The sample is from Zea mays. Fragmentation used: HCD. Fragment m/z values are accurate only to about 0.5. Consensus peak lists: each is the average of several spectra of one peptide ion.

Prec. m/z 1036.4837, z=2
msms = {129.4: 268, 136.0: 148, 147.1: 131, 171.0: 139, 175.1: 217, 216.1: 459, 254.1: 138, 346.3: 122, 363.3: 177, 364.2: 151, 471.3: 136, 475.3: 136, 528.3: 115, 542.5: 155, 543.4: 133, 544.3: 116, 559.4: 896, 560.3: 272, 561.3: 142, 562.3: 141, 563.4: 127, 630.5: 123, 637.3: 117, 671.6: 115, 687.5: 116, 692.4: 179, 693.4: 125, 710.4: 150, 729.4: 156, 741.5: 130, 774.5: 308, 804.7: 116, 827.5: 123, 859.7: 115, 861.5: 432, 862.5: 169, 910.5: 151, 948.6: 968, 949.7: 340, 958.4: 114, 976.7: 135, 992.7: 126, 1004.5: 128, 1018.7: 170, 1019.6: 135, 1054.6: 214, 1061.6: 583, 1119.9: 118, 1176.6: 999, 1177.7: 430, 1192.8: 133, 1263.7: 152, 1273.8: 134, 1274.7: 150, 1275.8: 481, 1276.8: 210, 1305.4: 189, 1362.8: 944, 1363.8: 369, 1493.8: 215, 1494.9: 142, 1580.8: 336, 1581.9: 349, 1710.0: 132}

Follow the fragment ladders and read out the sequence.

Precursor m/z 1036.4837, charge 2+, neutral mass 2070.953 Da.

y ions in order from the C-terminus, measured from water plus a proton (19.018):
y1 175.1: +156.1 = R
y ion 559.4: +384.3 = residues not identified by this step
y ion 687.5: +128.1 = K/Q
y ion 774.5: +87.0 = S
y ion 861.5: +87.0 = S
y ion 948.6: +87.1 = S
y ion 1061.6: +113.0 = L/I
y ion 1176.6: +115.0 = D
y ion 1275.8: +99.2 = V
y ion 1362.8: +87.0 = S
y ion 1493.8: +131.0 = M
y ion 1580.8: +87.0 = S
y ion 1710.0: +129.2 = E
Going from the last y ion to the whole peptide (MH+): 362.0 = residues not identified by this step

b series, N-terminal end first, starting from the mass of a proton (1.007):
b2 216.1: +215.1 = maybe K/Q + S, or N + T; order not shown
b3 363.3: +147.2 = F
b ion 710.4: +347.1 = residues not identified by this step

Reading, N- to C-terminus: [215.1]FESMSVDLSSS(K/Q)[384.3]R (unresolved stretches are given as masses). L is written for L/I.

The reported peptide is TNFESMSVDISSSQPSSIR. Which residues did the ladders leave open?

215.1 Da is TN, whose residues add up to 215.091.
384.3 Da is PSSI, whose residues add up to 384.201.
The peptide's calculated mass is 2070.953 Da.

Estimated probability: 0.99
Assigned peaks: 175.1 [y1], 216.1 [b2], 346.3 [b3-NH3], 363.3 [b3], 475.3 [b4-NH3], 559.4 [y5], 560.3 [y5 iso1], 687.5 [y6], 692.4 [b6-H2O], 710.4 [b6], 774.5 [y7], 861.5 [y8], 862.5 [y8 iso1], 948.6 [y9], 949.7 [y9 iso1], 1061.6 [y10], 1176.6 [y11], 1177.7 [y11 iso1], 1275.8 [y12], 1276.8 [y12 iso1], 1362.8 [y13], 1363.8 [y13 iso1], 1493.8 [y14], 1494.9 [y14 iso1], 1580.8 [y15], 1581.9 [y15 iso1], 1710.0 [y16]